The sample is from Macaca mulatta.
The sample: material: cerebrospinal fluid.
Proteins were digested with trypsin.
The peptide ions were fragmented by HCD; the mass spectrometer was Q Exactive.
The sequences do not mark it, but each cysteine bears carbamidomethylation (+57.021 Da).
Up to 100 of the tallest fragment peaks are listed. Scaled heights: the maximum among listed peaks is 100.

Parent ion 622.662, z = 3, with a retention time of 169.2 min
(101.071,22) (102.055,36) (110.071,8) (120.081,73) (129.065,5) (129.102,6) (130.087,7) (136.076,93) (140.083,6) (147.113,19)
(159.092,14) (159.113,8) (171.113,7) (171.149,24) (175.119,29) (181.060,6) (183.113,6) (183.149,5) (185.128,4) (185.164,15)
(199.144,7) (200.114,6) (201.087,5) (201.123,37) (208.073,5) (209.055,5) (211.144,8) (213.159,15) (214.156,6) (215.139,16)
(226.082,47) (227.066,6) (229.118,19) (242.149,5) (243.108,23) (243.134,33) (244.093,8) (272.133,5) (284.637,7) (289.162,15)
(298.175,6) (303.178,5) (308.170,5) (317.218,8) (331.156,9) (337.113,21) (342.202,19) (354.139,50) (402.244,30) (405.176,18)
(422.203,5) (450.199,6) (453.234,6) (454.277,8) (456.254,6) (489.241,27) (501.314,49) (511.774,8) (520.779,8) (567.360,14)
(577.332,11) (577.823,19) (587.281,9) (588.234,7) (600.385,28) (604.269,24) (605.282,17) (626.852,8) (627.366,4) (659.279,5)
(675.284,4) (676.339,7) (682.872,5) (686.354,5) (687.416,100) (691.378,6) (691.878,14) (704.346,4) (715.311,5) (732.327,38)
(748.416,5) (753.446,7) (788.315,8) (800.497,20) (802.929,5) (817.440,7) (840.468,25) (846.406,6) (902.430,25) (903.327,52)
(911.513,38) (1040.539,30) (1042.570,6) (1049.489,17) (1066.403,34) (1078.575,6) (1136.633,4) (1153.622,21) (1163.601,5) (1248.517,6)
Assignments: 147.11 = y1; 317.22 = y3; 159.11 = y3++; 454.28 = y4; 567.36 = y5; 753.45 = y6; 840.47 = y7; 911.51 = y8; 456.25 = y8++; 1040.54 = y9; 520.78 = y9++; 1153.62 = y10; 577.33 = y10++; 626.85 = y11++; 691.38 = y12++; 244.09 = b2; 129.10 = y1-H2O; 130.09 = y1-NH3; 511.77 = y9-H2O++; 682.87 = y12-NH3++; 802.93 = y14-H2O++; 226.08 = b2-H2O; 227.07 = b2-NH3; 354.14 = b3-H2O; 102.06 = a1; 308.17 = internal LHG; 342.20 = internal LEV; 101.07 = Q immonium; 110.07 = H immonium; 159.09 = W immonium
Sequences that fit:
1. ENQLEVLEASWLHGLK	secure
Calculated mass: 1864.9683 Da
Explained intensity: 28%
Cleavages seen: 12 of 15
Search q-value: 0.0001
Order not fixed by the main ion series: E1-N2, Q3-L4, G14-L15